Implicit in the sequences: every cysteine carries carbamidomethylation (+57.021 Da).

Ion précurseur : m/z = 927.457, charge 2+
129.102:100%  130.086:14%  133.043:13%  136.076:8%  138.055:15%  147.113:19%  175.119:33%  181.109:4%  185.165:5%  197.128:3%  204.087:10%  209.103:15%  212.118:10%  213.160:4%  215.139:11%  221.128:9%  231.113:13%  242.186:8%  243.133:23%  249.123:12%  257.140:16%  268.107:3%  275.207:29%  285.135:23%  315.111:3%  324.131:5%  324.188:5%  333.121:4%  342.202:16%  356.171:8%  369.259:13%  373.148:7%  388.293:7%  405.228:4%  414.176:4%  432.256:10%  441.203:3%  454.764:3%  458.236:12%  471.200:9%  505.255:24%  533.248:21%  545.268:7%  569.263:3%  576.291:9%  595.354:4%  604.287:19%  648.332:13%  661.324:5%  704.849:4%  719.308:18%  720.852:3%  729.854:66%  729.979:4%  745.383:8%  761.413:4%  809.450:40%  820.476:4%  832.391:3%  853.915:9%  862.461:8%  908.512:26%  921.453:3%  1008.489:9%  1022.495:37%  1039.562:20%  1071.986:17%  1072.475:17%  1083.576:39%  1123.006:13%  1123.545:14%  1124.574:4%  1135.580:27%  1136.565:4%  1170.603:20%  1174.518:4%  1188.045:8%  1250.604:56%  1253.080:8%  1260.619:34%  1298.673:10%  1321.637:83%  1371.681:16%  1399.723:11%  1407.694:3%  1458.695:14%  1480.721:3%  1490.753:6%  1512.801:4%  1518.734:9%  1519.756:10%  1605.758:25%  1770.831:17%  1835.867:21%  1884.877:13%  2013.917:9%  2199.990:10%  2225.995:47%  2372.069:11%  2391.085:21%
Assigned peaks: 175.12: y1 | 432.26: y3 | 648.33: y5 | 761.41: y6 | 862.46: y7 | 1022.50: y8 | 1135.58: y9 | 1250.60: y10 | 1321.64: y11 | 661.32: y11(2+) | 1458.70: y12 | 729.85: y12(2+) | 1605.76: y13 | 853.92: y14(2+) | 249.12: b2 | 533.25: b4 | 604.29: b5 | 719.31: b6 | 832.39: b7 | 720.85: y12-H2O(2+) | 231.11: b2-H2O | 221.13: a2 | 505.26: a4 | 576.29: a5 | 324.13: int. HAD | 356.17: int. FHA | 471.20: int. FHAD | 133.04: imm C(cam)
Candidate sequences:
1. FTFHADICTLSEKER (good)
Modifications: only the fixed ones
Calculated mass: 1852.8778 Da
Matched intensity: 37%
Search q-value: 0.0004
Precursor neutral mass: 1852.899 Da
Peptide ends: one end was not made by the enzyme
Order taken from the database: S11-E12, K13-E14

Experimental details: Species: Homo sapiens. Experimental condition: material: cerebrospinal fluid. Digest: trypsin. Spectrometer: Q Exactive. The software merged each recognised isotope cluster into one peak at charge 1.